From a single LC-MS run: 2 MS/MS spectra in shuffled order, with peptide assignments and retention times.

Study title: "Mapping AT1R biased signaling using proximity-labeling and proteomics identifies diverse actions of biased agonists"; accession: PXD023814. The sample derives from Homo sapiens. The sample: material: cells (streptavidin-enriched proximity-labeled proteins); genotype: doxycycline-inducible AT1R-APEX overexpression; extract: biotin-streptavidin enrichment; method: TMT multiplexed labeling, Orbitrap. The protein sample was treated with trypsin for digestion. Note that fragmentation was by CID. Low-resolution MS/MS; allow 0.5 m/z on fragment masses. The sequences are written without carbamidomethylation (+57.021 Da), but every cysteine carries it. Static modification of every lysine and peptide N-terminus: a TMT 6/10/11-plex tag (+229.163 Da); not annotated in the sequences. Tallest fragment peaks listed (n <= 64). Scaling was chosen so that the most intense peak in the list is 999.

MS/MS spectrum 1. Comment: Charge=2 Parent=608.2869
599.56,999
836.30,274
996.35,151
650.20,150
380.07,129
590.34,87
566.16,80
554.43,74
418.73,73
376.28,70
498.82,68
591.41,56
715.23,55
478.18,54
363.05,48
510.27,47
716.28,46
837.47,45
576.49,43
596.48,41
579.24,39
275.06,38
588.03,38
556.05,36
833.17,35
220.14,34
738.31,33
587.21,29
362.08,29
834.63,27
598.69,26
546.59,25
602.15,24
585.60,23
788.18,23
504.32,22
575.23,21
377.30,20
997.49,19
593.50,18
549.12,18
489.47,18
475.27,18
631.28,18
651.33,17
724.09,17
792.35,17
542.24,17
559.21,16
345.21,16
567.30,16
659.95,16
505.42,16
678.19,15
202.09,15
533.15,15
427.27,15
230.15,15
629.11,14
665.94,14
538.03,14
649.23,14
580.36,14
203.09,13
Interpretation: TFTAWCNS [confident]
Peak annotations: [(220.14, "y2"), (380.07, "y3"), (566.16, "y4"), (738.31, "y6"), (478.18, "b2"), (579.24, "b3"), (650.20, "b4"), (836.30, "b5"), (996.35, "b6"), (362.08, "y3-H2O"), (363.05, "y3-NH3"), (599.56, "parent-H2O++"), (567.30, "y4 13C"), (580.36, "b3 13C"), (651.33, "b4 13C"), (837.47, "b5 13C"), (997.49, "b6 13C")]
Elution time: 37.0 minutes

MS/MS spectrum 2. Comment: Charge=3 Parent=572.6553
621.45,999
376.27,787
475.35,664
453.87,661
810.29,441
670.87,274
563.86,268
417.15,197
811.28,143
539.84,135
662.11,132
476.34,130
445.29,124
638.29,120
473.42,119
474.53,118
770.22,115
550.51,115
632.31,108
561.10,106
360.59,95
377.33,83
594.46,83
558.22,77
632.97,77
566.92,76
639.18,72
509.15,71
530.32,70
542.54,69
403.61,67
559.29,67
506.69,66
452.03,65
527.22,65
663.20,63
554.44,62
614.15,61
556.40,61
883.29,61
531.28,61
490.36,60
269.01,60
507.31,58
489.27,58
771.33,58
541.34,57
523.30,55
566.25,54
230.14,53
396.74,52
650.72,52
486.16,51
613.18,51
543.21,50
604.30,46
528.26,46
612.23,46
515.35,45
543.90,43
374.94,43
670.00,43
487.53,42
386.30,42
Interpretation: QFGTFPGNYVK [confident]
Peak annotations: [(376.27, "y1"), (475.35, "y2"), (638.29, "y3"), (453.87, "y6++"), (527.22, "y7++"), (810.29, "b5"), (539.84, "b8++"), (621.45, "b9++"), (445.29, "b6-H2O++ or y6-NH3++"), (670.87, "b10++ or y10-H2O++"), (377.33, "y1 13C"), (476.34, "y2 13C"), (811.28, "b5 13C")]
Elution time: 49.2 minutes